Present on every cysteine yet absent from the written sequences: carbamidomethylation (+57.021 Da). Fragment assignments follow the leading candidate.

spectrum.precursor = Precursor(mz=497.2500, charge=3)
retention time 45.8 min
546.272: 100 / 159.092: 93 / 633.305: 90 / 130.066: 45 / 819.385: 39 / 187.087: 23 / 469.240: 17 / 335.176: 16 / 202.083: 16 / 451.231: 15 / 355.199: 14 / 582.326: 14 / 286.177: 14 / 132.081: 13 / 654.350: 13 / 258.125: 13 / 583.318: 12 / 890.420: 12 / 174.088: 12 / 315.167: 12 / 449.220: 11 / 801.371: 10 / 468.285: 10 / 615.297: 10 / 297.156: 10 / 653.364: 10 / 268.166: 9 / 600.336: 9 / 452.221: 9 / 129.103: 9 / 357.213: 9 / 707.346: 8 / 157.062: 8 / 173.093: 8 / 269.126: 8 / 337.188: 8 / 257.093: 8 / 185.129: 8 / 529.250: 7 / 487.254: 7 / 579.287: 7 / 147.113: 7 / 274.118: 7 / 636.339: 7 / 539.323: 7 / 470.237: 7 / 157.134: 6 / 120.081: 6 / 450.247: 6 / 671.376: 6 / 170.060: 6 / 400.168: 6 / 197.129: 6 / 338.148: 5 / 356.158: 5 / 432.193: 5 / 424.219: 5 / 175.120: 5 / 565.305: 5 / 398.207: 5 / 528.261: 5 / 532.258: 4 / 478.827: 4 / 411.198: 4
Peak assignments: 147.113 = y1 +K; 335.176 = y3 +GM; 449.220 = y4 +N; 546.272 = y5 +P; 633.305 = y6 +S; 819.385 = y7 +W; 890.420 = y8 +A; 202.083 = b2 +NS; 315.167 = b3 +I; 487.254 = b5 +TA; 600.336 = b6 +L; 671.376 = b7 +A; 129.103 = y1-H2O; 432.193 = y4-NH3; 529.250 = y5-NH3; 615.297 = y6-H2O; 801.371 = y7-H2O; 297.156 = b3-H2O; 398.207 = b4-H2O; 469.240 = b5-H2O; 582.326 = b6-H2O; 653.364 = b7-H2O; 654.350 = b7-NH3; 174.088 = a2; 157.134 = AL-CO internal; 173.093 = TA internal; 185.129 = AL internal; 258.125 = AW internal; 268.166 = ITA-H2O internal; 269.126 = PNG internal; 274.118 = WS internal; 286.177 = ITA internal; 356.158 = SPNG internal; 357.213 = TALA internal; 400.168 = PNGM internal; 159.092 = imm W
Suggested sequence: NSITALAWSPNGMK [probable]
Mods: none
Formula: C65H104N18O20S
Calculated mass: 1488.7395 Da
Precursor mass error: -7.6 ppm
Bond coverage: 10 of 13
Source protein: Tectonin beta-propeller repeat-containing protein 2 (TECPR2, O15040)

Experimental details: The sample under study is from Homo sapiens. Cleavage enzyme: trypsin. Fragmentation = HCD.